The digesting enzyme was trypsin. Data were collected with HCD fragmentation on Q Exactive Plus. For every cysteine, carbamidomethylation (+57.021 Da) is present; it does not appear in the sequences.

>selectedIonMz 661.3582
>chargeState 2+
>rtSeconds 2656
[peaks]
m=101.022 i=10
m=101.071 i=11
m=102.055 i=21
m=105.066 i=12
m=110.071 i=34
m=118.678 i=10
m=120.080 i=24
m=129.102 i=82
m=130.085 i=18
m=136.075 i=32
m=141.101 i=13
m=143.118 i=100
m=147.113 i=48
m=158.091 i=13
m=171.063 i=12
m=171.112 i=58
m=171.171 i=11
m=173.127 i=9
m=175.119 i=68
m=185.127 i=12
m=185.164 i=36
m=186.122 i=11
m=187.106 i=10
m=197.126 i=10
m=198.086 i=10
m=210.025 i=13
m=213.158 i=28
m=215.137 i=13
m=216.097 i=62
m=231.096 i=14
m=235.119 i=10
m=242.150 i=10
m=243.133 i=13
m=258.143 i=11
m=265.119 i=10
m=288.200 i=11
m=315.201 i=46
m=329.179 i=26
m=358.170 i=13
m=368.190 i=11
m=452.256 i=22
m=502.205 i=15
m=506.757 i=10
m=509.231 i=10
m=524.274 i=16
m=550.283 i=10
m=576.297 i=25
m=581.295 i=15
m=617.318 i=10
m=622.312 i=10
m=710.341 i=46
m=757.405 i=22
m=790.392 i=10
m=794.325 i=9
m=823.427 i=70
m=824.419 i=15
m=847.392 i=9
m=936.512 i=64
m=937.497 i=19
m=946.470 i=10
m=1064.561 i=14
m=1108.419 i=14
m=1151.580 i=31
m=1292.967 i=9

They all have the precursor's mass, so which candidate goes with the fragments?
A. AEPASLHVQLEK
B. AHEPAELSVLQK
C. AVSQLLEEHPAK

Select C (AVSQLLEEHPAK).

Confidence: very strong, 99%
Fragment annotation: {"a2": 143.118, "y1-18": 129.102, "y7": 823.427, "y8": 936.512, "internal SQ": 216.097, "b2": 171.112, "y1": 147.113, "y6": 710.341, "y3": 315.201, "immonium H": 110.071, "y10": 1151.580, "internal SQL": 329.179, "y10^2": 576.297, "y4": 452.256, "immonium E": 102.055, "y1-17": 130.085, "y9-17^2": 524.274, "y5": 581.295, "y9": 1064.561, "internal LE-28": 215.137, "internal LE": 243.133, "b4-18": 368.190, "immonium Q": 101.071, "b3": 258.143, "internal VS": 187.106, "internal SQ-18": 198.086, "y11-17^2": 617.318, "internal HP": 235.119, "internal QL": 242.150, "internal LEEH": 509.231}